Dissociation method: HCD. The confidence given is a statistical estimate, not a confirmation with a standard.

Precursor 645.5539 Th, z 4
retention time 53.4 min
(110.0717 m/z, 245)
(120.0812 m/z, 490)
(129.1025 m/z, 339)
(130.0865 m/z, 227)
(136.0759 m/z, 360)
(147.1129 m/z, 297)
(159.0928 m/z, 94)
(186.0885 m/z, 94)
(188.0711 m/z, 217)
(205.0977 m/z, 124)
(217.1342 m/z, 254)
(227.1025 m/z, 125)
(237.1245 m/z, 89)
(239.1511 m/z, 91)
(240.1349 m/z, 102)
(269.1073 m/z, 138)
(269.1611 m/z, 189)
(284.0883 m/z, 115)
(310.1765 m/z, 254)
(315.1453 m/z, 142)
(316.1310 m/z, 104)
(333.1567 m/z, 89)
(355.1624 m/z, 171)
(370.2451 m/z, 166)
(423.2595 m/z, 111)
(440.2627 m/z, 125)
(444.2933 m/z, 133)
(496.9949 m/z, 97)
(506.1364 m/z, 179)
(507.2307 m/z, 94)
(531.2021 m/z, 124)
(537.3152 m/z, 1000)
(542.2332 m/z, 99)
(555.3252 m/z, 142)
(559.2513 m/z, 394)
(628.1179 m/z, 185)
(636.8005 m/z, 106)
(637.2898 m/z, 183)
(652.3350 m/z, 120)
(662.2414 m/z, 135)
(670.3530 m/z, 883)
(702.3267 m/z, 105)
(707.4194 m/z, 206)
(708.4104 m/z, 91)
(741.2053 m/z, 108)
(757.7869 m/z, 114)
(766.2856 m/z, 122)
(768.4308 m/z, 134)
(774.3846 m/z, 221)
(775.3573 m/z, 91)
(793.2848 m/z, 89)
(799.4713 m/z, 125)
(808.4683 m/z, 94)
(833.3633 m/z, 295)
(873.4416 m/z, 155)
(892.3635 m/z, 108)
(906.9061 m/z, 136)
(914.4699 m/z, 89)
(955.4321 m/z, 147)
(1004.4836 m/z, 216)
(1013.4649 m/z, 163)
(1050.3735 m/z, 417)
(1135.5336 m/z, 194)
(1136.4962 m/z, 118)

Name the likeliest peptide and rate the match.
1. KQLGQDPFFDMHMMVSKPEQW - secure

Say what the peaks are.
| m/z | ion |
|---|---|
| 205.0977 | y1 |
| 333.1567 | y2 |
| 559.2513 | y4 |
| 774.3846 | y6 |
| 873.4416 | y7 |
| 1004.4836 | y8 |
| 1135.5336 | y9 |
| 636.8005 | y10^2 |
| 702.3267 | y11^2 |
| 833.3633 | y13^2 |
| 906.9061 | y14^2 |
| 955.4321 | y15^2 |
| 637.2898 | y15^3 |
| 370.2451 | b3 |
| 555.3252 | b5 |
| 670.3530 | b6 |
| 914.4699 | b8 |
| 315.1453 | y2-18 |
| 316.1310 | y2-17 |
| 542.2332 | y4-17 |
| 239.1511 | b2-18 |
| 240.1349 | b2-17 |
| 120.0812 | b2-18^2 |
| 537.3152 | b5-18 |
| 269.1611 | b5-18^2 |
| 652.3350 | b6-18 |
| 186.0885 | int(GQ) |
| 227.1025 | int(PE) |
| 269.1073 | int(MH) |
| 355.1624 | int(PEQ) |
| 531.2021 | int(FDMH) |
| 110.0717 | imm H |
| 159.0928 | imm W |

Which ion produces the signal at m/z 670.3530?
mz=670.3530; ion=b6; description=the first 6 residues (KQLGQD), charge 1+

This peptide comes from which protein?
Ribulose-phosphate 3-epimerase (RPE, Q96AT9), residues 59 to 79 (not unique: other genes encoding it, 1).